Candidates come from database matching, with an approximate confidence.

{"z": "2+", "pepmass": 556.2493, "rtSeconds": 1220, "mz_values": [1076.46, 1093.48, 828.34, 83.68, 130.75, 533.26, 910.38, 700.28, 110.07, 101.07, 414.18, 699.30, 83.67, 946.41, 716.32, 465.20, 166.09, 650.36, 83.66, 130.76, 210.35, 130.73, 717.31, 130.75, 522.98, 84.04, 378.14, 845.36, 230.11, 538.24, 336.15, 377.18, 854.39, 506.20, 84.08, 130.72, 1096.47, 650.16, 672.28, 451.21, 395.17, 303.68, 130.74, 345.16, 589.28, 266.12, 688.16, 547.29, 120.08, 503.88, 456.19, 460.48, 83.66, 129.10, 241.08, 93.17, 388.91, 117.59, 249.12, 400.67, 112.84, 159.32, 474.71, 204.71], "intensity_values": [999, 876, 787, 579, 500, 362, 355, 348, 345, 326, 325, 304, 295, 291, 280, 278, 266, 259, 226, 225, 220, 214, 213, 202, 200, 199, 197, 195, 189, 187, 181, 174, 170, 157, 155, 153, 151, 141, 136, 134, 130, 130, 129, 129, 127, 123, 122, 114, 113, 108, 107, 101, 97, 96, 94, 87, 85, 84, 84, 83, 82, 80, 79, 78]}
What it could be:
  QEHQGHQTF (high, 99%)
Modified residues: none; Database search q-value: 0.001; Source protein: E3 ubiquitin-protein ligase TRIM22 (TRIM22, Q8IYM9); Location: 123-131; Residues the ladder does not order: Q1-E2, G5-H6
Peak annotations: imm E-H2O at 84.04 | a1 at 101.07 | imm H at 110.07 | imm F at 120.08 | y1 at 166.09 | a2 at 230.11 | b2-NH3 at 241.08 | y2-H2O at 249.12 | y3-H2O at 377.18 | b3-NH3 at 378.14 | b3 at 395.17 | b7-H2O^2 at 414.18 | int. QGHQ at 451.21 | b8-NH3^2 at 465.20 | b4-NH3 at 506.20 | y5 at 589.28 | b6-H2O at 699.30 | b6-NH3 at 700.28 | b6 at 717.31 | b7-NH3 at 828.34 | b7 at 845.36 | y7 at 854.39 | b8 at 946.41

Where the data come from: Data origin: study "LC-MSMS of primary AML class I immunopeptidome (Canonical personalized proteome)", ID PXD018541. The sample material stems from Homo sapiens. Data were acquired on peptides that had not been treated with a protease. Instrument = Q Exactive HF.